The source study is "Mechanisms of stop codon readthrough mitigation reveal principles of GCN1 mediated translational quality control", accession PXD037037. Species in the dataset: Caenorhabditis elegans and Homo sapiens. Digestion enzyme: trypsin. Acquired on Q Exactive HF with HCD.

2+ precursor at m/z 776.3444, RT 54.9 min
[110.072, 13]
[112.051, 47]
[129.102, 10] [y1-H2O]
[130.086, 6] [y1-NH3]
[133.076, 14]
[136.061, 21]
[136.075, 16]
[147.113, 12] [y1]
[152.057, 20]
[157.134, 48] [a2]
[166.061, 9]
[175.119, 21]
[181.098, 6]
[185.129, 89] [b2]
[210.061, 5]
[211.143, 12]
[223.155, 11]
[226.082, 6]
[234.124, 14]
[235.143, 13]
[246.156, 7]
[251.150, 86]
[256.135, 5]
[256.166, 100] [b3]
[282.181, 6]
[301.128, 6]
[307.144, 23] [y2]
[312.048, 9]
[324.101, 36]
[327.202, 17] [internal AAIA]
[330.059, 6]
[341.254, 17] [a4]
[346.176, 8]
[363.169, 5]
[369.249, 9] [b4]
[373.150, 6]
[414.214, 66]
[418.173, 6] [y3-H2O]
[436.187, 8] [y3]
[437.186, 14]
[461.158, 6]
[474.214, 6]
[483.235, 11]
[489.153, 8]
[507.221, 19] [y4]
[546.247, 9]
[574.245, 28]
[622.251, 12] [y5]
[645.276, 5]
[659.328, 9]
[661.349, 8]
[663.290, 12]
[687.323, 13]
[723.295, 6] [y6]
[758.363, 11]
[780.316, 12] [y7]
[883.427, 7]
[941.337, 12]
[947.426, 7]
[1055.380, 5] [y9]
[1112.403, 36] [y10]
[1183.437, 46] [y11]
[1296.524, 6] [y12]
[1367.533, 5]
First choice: LAAIAGN[Deamidated]C[Carbamidomethyl]GTDAEC[Carbamidomethyl]K, probability 0.95
Mods: deamidation on N7, carbamidomethylation on C8 and carbamidomethylation on C14
Chemical formula: C61H102N18O25S2
Theoretical neutral mass: 1550.6705 Da
Precursor error: +2.4 ppm
Share of listed intensity explained: 43%
Bonds covered: 12 of 14
Source protein: Disease resistance R13L4/SHOC-2-like LRR domain-containing protein (CELE_F56A8.3, Q95ZS5)
Residues: 123-137
Precursor neutral mass: 1550.674 Da
Stretches of unproven order: L1-A2, N7-C8